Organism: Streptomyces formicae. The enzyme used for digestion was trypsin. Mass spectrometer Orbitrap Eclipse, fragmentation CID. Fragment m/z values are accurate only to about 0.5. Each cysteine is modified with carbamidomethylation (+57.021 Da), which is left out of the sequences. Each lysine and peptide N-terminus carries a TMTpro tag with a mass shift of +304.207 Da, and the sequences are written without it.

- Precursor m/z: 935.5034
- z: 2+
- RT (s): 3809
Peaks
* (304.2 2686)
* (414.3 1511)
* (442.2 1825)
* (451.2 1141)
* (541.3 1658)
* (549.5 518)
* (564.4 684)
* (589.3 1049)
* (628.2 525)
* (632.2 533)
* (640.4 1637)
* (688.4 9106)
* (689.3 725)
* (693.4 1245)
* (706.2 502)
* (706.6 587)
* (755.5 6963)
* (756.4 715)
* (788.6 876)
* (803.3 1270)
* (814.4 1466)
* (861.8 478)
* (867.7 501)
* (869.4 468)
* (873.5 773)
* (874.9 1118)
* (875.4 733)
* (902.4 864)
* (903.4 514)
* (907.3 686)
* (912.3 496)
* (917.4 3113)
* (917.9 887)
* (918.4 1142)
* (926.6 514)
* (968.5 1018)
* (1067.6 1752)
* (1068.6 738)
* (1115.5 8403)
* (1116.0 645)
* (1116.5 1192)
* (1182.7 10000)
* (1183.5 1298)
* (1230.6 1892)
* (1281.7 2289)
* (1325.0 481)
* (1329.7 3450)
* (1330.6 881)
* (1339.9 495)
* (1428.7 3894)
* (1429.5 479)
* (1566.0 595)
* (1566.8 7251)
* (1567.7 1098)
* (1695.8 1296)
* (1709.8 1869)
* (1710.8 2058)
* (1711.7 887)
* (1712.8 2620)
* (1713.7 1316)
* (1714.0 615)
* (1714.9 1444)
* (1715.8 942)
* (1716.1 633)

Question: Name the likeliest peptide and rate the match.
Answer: HVVDNVVDVGLDER
Reliability: 0.99

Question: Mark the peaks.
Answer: b8 1182.7; y6 688.4; y10 1115.5; b12 1566.8; b4 755.5; y13 1428.7; y12 1329.7; y2 304.2; b9 1281.7; y11 1230.6; b1 442.2; b7 1067.6; b2 541.3; b3 640.4; a1 414.3; b8+i 1183.5; b13 1695.8; y7 803.3; b12+i 1567.7; y5 589.3; b6 968.5; y12+i 1330.6; y8 902.4; b7+i 1068.6; y6+i 689.3; b4+i 756.4; y8+i 903.4; prec-H2O(2+) 926.6; b5 869.4